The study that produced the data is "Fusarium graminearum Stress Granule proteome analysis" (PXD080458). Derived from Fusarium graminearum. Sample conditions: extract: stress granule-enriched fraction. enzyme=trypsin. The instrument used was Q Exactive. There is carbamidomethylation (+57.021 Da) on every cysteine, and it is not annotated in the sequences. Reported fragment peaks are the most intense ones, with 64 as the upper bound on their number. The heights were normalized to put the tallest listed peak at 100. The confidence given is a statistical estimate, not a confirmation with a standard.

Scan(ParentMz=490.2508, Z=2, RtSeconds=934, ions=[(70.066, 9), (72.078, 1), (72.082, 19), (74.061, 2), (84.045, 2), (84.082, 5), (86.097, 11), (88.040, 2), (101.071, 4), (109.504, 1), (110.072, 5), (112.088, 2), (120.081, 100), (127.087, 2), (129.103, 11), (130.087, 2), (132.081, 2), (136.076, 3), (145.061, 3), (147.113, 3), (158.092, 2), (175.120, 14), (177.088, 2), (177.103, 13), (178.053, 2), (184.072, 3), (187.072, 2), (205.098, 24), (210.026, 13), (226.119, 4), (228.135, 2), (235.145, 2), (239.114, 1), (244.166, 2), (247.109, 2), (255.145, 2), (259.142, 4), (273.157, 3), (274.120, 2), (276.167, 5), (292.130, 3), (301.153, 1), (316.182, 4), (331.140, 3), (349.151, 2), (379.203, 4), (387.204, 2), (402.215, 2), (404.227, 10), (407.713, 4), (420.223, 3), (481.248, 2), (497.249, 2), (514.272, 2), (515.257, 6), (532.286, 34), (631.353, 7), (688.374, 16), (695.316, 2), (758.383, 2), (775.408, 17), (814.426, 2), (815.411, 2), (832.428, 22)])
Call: FGSGVQQTR (0.99)
Modified residues: none
Calculated monoisotopic mass: 978.4883 Da
Mass error: -1.3 ppm
Matched intensity: 77%
Organism: Gibberella zeae
Neutral mass: 978.487 Da
Residues the ladder does not order: none
Interpreted peaks:
immonium F 120.08
y4 532.29
b2 205.10
y8 832.43
immonium V 72.08
y7 775.41
y6 688.37
y1 175.12
a2 177.10
y3 404.23
y5 631.35
y4-NH3 515.26
y2 276.17
immonium Q 101.07
y5^2 316.18
y7-H2O^2 379.20
y8-H2O^2 407.71
y2-NH3 259.14
int(GS) 145.06
b4-H2O 331.14
b3 292.13
b3-H2O 274.12
b4 349.15
y4-H2O 514.27
y8-NH3 815.41
parent-H2O^2 481.25
int(VQ) 228.14
y8-H2O 814.43
immonium Q-NH3 84.05
y3-NH3 387.20
y1-NH3 158.09
immonium T 74.06
y7-NH3 758.38
immonium R-NH3 112.09
int(GSGV) 301.15